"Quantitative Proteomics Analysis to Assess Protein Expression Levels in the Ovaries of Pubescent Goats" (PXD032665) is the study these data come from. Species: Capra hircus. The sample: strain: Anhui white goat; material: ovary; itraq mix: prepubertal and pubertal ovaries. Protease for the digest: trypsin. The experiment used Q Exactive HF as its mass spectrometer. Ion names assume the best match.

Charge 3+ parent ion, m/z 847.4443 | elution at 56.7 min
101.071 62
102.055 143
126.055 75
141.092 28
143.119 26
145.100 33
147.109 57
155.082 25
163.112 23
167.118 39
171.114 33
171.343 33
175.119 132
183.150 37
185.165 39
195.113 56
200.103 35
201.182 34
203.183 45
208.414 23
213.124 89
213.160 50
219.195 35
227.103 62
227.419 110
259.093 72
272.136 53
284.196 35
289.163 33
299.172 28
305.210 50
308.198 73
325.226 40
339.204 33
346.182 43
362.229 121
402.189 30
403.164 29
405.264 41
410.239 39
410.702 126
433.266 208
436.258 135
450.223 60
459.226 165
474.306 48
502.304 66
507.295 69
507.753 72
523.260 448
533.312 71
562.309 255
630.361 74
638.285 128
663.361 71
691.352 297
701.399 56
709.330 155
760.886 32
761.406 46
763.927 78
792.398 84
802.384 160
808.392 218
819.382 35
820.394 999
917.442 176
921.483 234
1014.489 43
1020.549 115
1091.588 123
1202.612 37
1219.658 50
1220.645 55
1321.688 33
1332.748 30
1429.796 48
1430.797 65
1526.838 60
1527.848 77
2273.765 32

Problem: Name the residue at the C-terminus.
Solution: Arginine, symbol R.

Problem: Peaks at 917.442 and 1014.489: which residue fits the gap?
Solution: The difference is 97.047, which corresponds to proline (P), residue mass 97.053.

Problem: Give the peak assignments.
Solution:
ion	m/z
y1 +R	175.119
y2 +N	289.163
y4 +SF	523.260
y5 +D	638.285
y6 +A	709.330
y7 +V	808.392
y8 +L	921.483
y9 +V	1020.549
y10 +A	1091.588
y11 +Q	1219.658
y12 +L	1332.748
y13 +P	1429.796
y14 +P	1526.838
y14(2+)	763.927
b1 +[iTRAQ8plex]-G	362.229
b2 +A	433.266
b3 +E	562.309
b4 +E	691.352
b5 +E	820.394
b6 +P	917.442
b7 +P	1014.489
b10 +PPL	1321.688
y2-17	272.136
y11-17	1202.612
b5-18	802.384
a4	663.361
a5	792.398
internal-AV-28	143.119
internal-PP-28	167.118
internal-AV	171.114
internal-VL-28	185.165
internal-PP	195.113
internal-QA	200.103
internal-VL	213.160
internal-EP	227.103
internal-EE	259.093
internal-AVL	284.196
internal-QAV	299.172
internal-PPL	308.198
internal-PLQ	339.204
internal-PLQA	410.239
internal-PPLQ	436.258
internal-PPPPL	502.304
internal-PPLQA	507.295
internal-PPPPLQ	630.361
Imm-Q	101.071
Imm-E	102.055
intact tag	305.210
y13+i	1430.797
y14+i	1527.848

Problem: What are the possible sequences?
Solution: [iTRAQ8plex]-GAEEEPPPPLQAVLVADSFNR
Confidence: high, 99%